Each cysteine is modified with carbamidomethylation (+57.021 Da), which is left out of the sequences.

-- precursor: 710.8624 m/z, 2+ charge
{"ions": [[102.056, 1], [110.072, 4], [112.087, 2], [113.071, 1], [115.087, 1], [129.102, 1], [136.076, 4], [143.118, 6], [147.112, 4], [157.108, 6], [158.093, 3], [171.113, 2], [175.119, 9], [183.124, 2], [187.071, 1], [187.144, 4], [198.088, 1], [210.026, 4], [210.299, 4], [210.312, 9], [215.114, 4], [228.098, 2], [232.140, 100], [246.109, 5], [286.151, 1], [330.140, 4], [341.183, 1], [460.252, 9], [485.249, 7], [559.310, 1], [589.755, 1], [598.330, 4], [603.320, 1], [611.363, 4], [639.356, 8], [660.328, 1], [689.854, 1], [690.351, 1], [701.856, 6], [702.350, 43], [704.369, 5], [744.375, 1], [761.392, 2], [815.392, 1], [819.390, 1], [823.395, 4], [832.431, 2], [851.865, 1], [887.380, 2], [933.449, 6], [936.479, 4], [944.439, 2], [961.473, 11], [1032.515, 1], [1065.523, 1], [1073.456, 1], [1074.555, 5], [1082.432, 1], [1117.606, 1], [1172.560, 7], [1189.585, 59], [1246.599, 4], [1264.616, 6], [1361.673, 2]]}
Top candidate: RAQEIYAELDGR 99%
Modified residues: none
Formula: C60H97N19O21
Calculated mass: 1419.7106 Da
Precursor mass error: -0.3 ppm
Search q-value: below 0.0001
Source protein: M20/M25/M40 family metallo-hydrolase (H16_B1105, Q0K278)
Residues: 343-354
Order taken from the database: A2-Q3
What each peak is:
ion	m/z
imm E	102.056
imm R-NH3	112.087
imm Y	136.076
y1-H2O	157.108
y1-NH3	158.093
y1	175.119
y2-NH3	215.114
y2	232.140
y3-NH3	330.140
y4	460.252
b4	485.249
b5	598.330
y6	660.328
precursor-H2O++	701.856
precursor-NH3++	702.350
b6	761.392
y7	823.395
b7	832.431
y8	936.479
b8-NH3	944.439
b8	961.473
y9	1065.523
b9	1074.555
b10-NH3	1172.560
b10	1189.585
b11	1246.599
y11	1264.616

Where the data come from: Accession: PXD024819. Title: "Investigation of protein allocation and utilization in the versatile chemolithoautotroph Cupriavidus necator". The sample was prepared from Cupriavidus necator H16. Sample details: strain: H16 (DSM 428); genome: GCA_000009285.2; material: whole cells; setting: chemostat steady state; medium: minimal medium, ammonium limitation (fructose carbon source); dilution rate: 0.20 per hour. enzyme=trypsin. Tandem mass spectra were obtained on Q Exactive HF by means of HCD fragmentation.